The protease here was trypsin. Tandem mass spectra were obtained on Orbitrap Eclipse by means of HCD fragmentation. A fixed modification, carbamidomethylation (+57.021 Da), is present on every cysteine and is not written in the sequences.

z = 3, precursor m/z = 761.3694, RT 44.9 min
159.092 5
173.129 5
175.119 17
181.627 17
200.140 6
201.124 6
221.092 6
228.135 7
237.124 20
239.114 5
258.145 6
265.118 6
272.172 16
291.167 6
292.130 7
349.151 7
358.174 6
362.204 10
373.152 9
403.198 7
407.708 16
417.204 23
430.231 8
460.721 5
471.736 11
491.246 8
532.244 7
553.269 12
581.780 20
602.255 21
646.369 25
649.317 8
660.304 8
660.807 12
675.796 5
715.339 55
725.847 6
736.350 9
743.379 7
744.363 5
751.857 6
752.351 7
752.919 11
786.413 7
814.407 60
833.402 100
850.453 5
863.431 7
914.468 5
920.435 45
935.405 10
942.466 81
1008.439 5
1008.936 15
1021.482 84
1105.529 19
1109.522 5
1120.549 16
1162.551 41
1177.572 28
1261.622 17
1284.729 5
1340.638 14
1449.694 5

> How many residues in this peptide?
22 residues.

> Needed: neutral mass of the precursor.
That works out to 2281.086 Da: (m/z − 1.00728) × 3.

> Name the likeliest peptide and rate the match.
RQDSDLVQYGVTSPSSAEASGK 99%

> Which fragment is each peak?
y3 = 291.17, y4 = 362.20, y5 = 491.25, y7 = 649.32, y8 = 736.35, y9 = 833.40, y9^2+ = 417.20, y10 = 920.44, y10^2+ = 460.72, y11 = 1021.48, y12 = 1120.55, y13 = 1177.57, y14 = 1340.64, b5 = 602.26, b6 = 715.34, b6^2+ = 358.17, b7 = 814.41, b7^2+ = 407.71, b8 = 942.47, b8^2+ = 471.74, b9 = 1105.53, b9^2+ = 553.27, b10 = 1162.55, b10^2+ = 581.78, b11 = 1261.62, b13 = 1449.69, y5-18^2+ = 237.12, y15-18^2+ = 725.85, a7 = 786.41, a8 = 914.47, internal-VT-28 = 173.13, internal-VQ-28 = 200.14, internal-VT = 201.12, internal-YG = 221.09, internal-VQ = 228.14, internal-GVT = 258.15, internal-QY = 292.13, internal-QYG = 349.15